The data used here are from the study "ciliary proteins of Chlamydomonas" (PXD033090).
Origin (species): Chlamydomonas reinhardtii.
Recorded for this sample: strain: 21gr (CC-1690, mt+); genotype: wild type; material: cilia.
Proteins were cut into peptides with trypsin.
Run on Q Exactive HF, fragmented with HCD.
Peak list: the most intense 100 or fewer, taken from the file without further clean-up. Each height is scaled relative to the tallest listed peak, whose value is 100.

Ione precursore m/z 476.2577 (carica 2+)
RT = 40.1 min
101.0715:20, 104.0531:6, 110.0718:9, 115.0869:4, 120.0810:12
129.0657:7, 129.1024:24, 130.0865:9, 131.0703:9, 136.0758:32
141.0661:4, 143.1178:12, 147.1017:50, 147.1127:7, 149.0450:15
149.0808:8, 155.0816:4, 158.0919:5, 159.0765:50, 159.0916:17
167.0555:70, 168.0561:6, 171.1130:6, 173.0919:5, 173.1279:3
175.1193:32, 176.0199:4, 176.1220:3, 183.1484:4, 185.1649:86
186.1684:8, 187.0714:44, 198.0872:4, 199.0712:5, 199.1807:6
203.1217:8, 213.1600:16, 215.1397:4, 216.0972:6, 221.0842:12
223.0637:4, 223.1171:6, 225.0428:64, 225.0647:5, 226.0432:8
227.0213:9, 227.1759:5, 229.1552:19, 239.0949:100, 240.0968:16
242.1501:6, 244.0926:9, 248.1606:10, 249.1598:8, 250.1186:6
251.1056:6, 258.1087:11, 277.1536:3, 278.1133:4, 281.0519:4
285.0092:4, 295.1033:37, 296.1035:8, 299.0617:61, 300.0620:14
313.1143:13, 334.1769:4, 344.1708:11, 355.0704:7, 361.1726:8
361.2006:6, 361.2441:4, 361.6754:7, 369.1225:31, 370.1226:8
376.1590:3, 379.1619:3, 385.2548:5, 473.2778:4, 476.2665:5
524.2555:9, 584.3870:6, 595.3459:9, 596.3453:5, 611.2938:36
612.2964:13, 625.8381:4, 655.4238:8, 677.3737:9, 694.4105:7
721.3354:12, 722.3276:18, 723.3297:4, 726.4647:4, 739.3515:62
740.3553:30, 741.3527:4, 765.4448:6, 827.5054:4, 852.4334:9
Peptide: VIQSYWR
Estimated confidence: 99%
Mods: none; Precursor error: +3.6 ppm; Bond coverage: 6 of 6; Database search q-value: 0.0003; From protein: Dynein regulatory complex protein 10 (DRC10, A8J0N6); Taxon: Chlamydomonas reinhardtii; Neutral mass: 950.501 Da; Residues whose order the peaks leave open: none
Peak identities: 185.1649 a2, 739.3515 y5, 611.2938 y4, 175.1193 y1, 136.0758 Y immonium, 740.3553 y5 iso1, 101.0715 Q immonium, 722.3276 y5-NH3, 159.0916 W immonium, 213.1600 b2, 612.2964 y4 iso1, 721.3354 y5-H2O, 344.1708 y2-NH3, 852.4334 y6, 524.2555 y3, 186.1684 a2 iso1, 361.1726 y5-H2O²⁺, 361.6754 y5-H2O²⁺ iso1, 361.2006 y2, 158.0919 y1-NH3, 723.3297 y5-NH3 iso1, 741.3527 y5 iso2, 176.1220 y1 iso1, 379.1619 int. QSY